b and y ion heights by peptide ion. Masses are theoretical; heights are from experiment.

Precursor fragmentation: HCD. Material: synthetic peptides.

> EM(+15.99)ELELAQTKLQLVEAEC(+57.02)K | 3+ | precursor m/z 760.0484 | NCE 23
<pre>
147.113, int 24 "y1+"
277.085, int 83 "b2+"
307.143, int 59 "y2+"
368.171, int 24 "y6++"
406.128, int 48 "b3+"
424.713, int 24 "y7++"
436.186, int 24 "y3+"
488.742, int 36 "y8++"
507.223, int 83 "y4+"
519.212, int 36 "b4+"
545.284, int 24 "y9++"
609.332, int 83 "y10++"
636.266, int 178 "y5+"
648.255, int 36 "b5+"
651.834, int 24 "b11++"
659.855, int 166 "y11++"
715.863, int 83 "b12++"
723.885, int 250 "y12++"
735.334, int 238 "y6+"
759.403, int 999 "y13++"
772.405, int 48 "b13++"
815.945, int 571 "y14++"
821.940, int 12 "b14++"
832.376, int 24 "b7+"
848.418, int 190 "y7+"
880.467, int 571 "y15++"
937.009, int 178 "y16++"
960.434, int 24 "b8+"
976.477, int 83 "y8+"
1001.530, int 297 "y17++"
1061.482, int 12 "b9+"
1089.561, int 48 "y9+"
</pre>

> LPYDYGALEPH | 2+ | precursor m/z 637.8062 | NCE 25
<pre>
156.077, int 150 "y1+"
211.144, int 250 "b2+"
253.130, int 869 "y2+"
374.207, int 50 "b3+"
382.172, int 90 "y3+"
489.234, int 160 "b4+"
495.256, int 60 "y4+"
532.738, int 100 "y9++"
566.293, int 40 "y5+"
581.264, int 999 "y10++"
623.315, int 220 "y6+"
652.298, int 60 "b5+"
780.356, int 80 "b7+"
786.378, int 140 "y7+"
893.440, int 80 "b8+"
901.405, int 230 "y8+"
1022.483, int 180 "b9+"
1064.468, int 260 "y9+"
1161.521, int 60 "y10+"
</pre>

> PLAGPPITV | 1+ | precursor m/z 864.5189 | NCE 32
<pre>
211.144, int 90 "b2+"
219.134, int 20 "y2+"
282.181, int 40 "b3+"
339.203, int 90 "b4+"
429.271, int 100 "y4+"
436.255, int 220 "b5+"
526.324, int 999 "y5+"
533.308, int 80 "b6+"
583.345, int 130 "y6+"
646.392, int 200 "b7+"
654.382, int 40 "y7+"
747.440, int 90 "b8+"
767.466, int 10 "y8+"
</pre>

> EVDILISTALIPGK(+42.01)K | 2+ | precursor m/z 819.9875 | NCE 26
<pre>
147.113, int 20 "y1+"
229.118, int 30 "b2+"
317.218, int 20 "y2+"
344.145, int 150 "b3+"
374.240, int 20 "y3+"
457.229, int 190 "b4+"
471.293, int 999 "y4+"
570.313, int 210 "b5+"
584.377, int 130 "y5+"
683.397, int 90 "b6+"
697.461, int 110 "y6+"
768.498, int 110 "y7+"
770.429, int 20 "b7+"
869.545, int 120 "y8+"
942.514, int 70 "b9+"
956.578, int 410 "y9+"
1055.598, int 80 "b10+"
1069.662, int 290 "y10+"
1168.682, int 20 "b11+"
1182.746, int 160 "y11+"
1295.830, int 10 "y12+"
1410.857, int 30 "y13+"
</pre>

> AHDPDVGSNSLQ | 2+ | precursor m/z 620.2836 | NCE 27
<pre>
147.076, int 999 "y1+"
209.103, int 90 "b2+"
260.160, int 230 "y2+"
324.130, int 140 "b3+"
347.193, int 50 "y3+"
447.191, int 50 "b9++"
461.235, int 30 "y4+"
490.707, int 410 "b10++"
536.210, int 110 "b5+"
547.249, int 20 "b11++"
548.267, int 10 "y5+"
605.289, int 60 "y6+"
635.278, int 300 "b6+"
692.300, int 110 "b7+"
704.357, int 30 "y7+"
779.332, int 110 "b8+"
893.375, int 150 "b9+"
916.437, int 20 "y9+"
980.407, int 420 "b10+"
1093.491, int 490 "b11+"
</pre>

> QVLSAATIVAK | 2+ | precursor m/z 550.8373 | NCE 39
<pre>
147.113, int 999 "y1+"
218.150, int 931 "y2+"
228.134, int 636 "b2+"
317.218, int 976 "y3+"
341.218, int 136 "b3+"
430.302, int 363 "y4+"
531.350, int 386 "y5+"
602.387, int 590 "y6+"
673.424, int 500 "y7+"
760.456, int 885 "y8+"
873.540, int 522 "y9+"
972.609, int 23 "y10+"
</pre>

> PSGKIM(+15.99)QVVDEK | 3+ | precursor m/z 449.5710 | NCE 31
<pre>
147.113, int 629 "y1+"
185.092, int 148 "b2+"
242.114, int 25 "b3+"
276.155, int 999 "y2+"
370.208, int 74 "b4+"
379.697, int 123 "b7++"
391.182, int 247 "y3+"
429.231, int 296 "b8++"
478.765, int 74 "b9++"
483.293, int 37 "b5+"
490.251, int 247 "y4+"
536.279, int 407 "b10++"
553.300, int 86 "y9++"
581.810, int 271 "y10++"
589.319, int 148 "y5+"
625.326, int 925 "y11++"
630.328, int 74 "b6+"
717.378, int 99 "y6+"
758.387, int 49 "b7+"
857.455, int 49 "b8+"
864.413, int 136 "y7+"
977.497, int 86 "y8+"
</pre>

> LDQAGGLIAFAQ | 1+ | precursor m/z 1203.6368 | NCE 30
<pre>
147.076, int 140 "y1+"
218.114, int 350 "y2+"
357.177, int 290 "b3+"
428.214, int 200 "b4+"
542.257, int 739 "b6+"
655.341, int 999 "b7+"
768.425, int 270 "b8+"
839.462, int 350 "b9+"
</pre>